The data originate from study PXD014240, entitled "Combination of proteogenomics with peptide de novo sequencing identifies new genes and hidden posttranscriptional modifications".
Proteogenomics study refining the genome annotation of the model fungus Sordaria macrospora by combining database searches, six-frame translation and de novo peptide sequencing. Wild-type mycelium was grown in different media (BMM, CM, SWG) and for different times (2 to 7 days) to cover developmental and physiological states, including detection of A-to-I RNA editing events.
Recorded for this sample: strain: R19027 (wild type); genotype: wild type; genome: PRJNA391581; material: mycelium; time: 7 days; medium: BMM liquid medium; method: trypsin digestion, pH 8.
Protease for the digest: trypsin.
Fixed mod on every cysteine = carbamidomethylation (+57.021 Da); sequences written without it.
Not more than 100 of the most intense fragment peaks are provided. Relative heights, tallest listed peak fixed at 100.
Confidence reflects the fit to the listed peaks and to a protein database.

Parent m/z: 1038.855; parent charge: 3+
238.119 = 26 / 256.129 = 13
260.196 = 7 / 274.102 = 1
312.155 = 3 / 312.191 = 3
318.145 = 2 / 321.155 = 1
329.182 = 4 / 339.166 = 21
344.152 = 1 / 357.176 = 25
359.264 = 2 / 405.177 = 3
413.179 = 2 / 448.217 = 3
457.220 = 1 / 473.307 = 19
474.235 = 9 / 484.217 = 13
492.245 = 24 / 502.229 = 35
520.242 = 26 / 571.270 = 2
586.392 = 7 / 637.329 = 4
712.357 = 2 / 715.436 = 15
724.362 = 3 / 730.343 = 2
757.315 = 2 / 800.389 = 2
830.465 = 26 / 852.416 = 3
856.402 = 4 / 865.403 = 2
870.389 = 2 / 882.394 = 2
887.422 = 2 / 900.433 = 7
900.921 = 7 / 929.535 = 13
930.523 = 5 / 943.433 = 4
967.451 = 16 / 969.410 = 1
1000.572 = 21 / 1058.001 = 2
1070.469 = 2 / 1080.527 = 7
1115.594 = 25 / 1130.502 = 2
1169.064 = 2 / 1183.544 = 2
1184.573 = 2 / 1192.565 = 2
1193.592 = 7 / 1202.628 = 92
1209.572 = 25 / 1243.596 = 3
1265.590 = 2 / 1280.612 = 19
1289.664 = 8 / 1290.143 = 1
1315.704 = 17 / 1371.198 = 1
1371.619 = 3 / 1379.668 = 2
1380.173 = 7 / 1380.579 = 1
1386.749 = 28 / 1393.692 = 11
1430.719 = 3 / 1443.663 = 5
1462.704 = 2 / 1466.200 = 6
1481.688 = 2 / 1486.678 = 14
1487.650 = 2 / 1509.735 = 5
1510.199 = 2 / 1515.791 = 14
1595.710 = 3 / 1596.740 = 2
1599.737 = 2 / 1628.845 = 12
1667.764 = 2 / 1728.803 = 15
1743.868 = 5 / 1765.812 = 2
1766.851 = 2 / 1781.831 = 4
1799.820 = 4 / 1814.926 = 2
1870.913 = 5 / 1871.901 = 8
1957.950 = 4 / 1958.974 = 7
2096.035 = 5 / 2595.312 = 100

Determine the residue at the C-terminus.
K, that is, lysine.

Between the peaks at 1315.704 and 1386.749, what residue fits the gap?
Observed difference: 71.045. Matching residue: alanine (A). Residue mass: 71.037.

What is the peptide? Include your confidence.
PSATYPITSTHSGADLEAISDAVDEINVLK (0.99)

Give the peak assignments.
[(260.196, "y2"), (359.264, "y3"), (473.307, "y4"), (586.392, "y5"), (715.436, "y6"), (830.465, "y7"), (929.535, "y8"), (1000.572, "y9"), (1115.594, "y10"), (1202.628, "y11"), (1315.704, "y12"), (1386.749, "y13"), (1515.791, "y14"), (1628.845, "y15"), (1743.868, "y16"), (1814.926, "y17"), (1958.974, "y19"), (2096.035, "y20"), (2595.312, "y25"), (1379.668, "y26 2+"), (256.129, "b3"), (357.176, "b4"), (520.242, "b5"), (1243.596, "b12"), (1486.678, "b15"), (1599.737, "b16"), (800.389, "b16 2+"), (1728.803, "b17"), (1799.820, "b18"), (900.433, "b18 2+"), (1058.001, "b21 2+"), (1184.573, "y23-NH3 2+"), (1289.664, "y25-NH3 2+"), (1371.198, "y26-NH3 2+"), (238.119, "b3-H2O"), (339.166, "b4-H2O"), (502.229, "b5-H2O"), (712.357, "b7-H2O"), (1781.831, "b18-H2O"), (329.182, "a4"), (492.245, "a5"), (274.102, "internal SDA"), (312.191, "internal PIT"), (413.179, "internal STHS"), (637.329, "internal PITSTH")]

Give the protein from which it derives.
Inositol oxygenase (SMACR_07955, A0A8S8ZPM4), residues 3 to 32.

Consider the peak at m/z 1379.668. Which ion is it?
For m/z 1379.668, the assignment is y26 2+: the last 26 residues (YPITSTHSGADLEAISDAVDEINVLK), charge 2+.

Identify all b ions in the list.
b3, b4, b5, b12, b15, b16, b17, b18 and b21.

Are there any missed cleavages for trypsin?
No.